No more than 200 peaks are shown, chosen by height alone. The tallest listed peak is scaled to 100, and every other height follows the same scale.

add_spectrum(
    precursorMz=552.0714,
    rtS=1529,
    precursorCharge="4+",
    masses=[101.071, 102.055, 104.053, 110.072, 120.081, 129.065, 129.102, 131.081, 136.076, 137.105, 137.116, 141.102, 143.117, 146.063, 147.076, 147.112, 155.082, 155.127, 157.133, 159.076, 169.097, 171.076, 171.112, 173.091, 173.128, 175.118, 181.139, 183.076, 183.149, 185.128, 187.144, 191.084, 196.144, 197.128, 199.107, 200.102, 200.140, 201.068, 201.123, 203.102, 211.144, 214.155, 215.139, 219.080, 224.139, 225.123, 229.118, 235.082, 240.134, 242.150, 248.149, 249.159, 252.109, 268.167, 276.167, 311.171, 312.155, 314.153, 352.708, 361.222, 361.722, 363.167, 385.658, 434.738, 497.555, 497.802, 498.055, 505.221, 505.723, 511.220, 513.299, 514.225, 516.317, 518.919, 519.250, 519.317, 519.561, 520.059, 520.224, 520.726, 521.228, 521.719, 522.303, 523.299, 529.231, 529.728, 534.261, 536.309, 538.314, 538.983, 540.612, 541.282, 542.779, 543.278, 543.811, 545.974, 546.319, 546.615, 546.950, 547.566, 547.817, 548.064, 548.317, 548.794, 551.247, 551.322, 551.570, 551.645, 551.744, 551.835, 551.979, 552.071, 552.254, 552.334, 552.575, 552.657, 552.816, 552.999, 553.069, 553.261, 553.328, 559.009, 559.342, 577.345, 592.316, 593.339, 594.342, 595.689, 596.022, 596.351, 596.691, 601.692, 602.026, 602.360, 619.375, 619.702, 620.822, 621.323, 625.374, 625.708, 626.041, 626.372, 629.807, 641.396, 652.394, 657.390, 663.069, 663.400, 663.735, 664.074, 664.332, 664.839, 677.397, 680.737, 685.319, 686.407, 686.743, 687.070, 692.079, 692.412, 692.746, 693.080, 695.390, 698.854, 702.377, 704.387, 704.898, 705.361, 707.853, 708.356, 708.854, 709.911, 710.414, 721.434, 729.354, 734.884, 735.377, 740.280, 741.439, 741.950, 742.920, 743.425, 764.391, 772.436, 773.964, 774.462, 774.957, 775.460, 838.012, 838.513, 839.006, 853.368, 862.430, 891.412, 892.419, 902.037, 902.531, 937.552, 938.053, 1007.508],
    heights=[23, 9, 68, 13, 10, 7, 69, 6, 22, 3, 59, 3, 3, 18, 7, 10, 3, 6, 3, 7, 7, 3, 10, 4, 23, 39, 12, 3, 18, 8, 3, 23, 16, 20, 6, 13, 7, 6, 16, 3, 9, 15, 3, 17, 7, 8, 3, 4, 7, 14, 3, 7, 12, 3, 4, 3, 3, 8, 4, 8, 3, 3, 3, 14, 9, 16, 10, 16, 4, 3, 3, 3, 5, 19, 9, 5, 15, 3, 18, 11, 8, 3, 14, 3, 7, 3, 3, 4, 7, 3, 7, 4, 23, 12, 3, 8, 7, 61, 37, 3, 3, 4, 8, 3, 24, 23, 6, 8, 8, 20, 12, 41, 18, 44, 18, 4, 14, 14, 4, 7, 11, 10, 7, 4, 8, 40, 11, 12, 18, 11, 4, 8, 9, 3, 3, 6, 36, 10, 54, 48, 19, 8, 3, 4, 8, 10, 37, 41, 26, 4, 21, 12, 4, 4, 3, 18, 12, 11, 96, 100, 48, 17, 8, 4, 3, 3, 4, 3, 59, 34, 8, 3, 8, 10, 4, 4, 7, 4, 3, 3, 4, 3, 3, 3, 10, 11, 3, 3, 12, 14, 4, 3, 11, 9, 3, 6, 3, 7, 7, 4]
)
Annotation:
| m/z | ion |
|---|---|
| 175.118 | y1 |
| 522.303 | y4 |
| 593.339 | y5 |
| 721.434 | y6 |
| 361.222 | y6(2+) |
| 652.394 | y11(2+) |
| 709.911 | y12(2+) |
| 773.964 | y13(2+) |
| 838.012 | y14(2+) |
| 559.009 | y14(3+) |
| 902.037 | y15(2+) |
| 601.692 | y15(3+) |
| 937.552 | y16(2+) |
| 625.374 | y16(3+) |
| 663.069 | y17(3+) |
| 497.555 | y17(4+) |
| 692.079 | y18(3+) |
| 219.080 | b2 |
| 742.920 | b13(2+) |
| 538.314 | b14(3+) |
| 352.708 | y6-NH3(2+) |
| 201.068 | b2-H2O |
| 314.153 | b3-H2O |
| 191.084 | a2 |
| 547.566 | prec-H2O(4+) |
| 547.817 | prec-NH3(4+) |
| 552.071 | prec(4+) |
| 101.071 | imm. Q |
| 104.053 | imm. M |
| 120.081 | imm. F |
| 361.722 | y6(2+) M+1 |
| 497.802 | y17(4+) M+1 |
| 498.055 | y17(4+) M+2 |
| 548.064 | prec-NH3(4+) M+1 |
| 548.317 | prec-NH3(4+) M+2 |
| 559.342 | y14(3+) M+1 |
| 594.342 | y5 M+1 |
| 602.026 | y15(3+) M+1 |
| 602.360 | y15(3+) M+2 |
| 625.708 | y16(3+) M+1 |
| 626.041 | y16(3+) M+2 |
| 626.372 | y16(3+) M+3 |
| 663.400 | y17(3+) M+1 |
| 663.735 | y17(3+) M+2 |
| 664.074 | y17(3+) M+3 |
| 692.412 | y18(3+) M+1 |
| 692.746 | y18(3+) M+2 |
| 693.080 | y18(3+) M+3 |
| 743.425 | b13(2+) M+1 |
| 774.462 | y13(2+) M+1 |
| 774.957 | y13(2+) M+2 |
| 775.460 | y13(2+) M+3 |
| 838.513 | y14(2+) M+1 |
| 902.531 | y15(2+) M+1 |
| 938.053 | y16(2+) M+1 |
Interpretation: MSLAQKKDRVAQKKASFLR, very high, 99%
Mods: none
Theoretical neutral mass: 2204.2576 Da
Mass error: -0.5 ppm
Bond coverage: 12 of 18
Species: Homo sapiens
Residues the ladder does not order: R9-K13, S16-L18

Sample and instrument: The sample under study is from Homo sapiens. Sample details: material: cell lysate; method: SILAC, Q Exactive; silac pair: MCF-10A vs MCF-7. For digestion, trypsin was used. Fragmentation by HCD.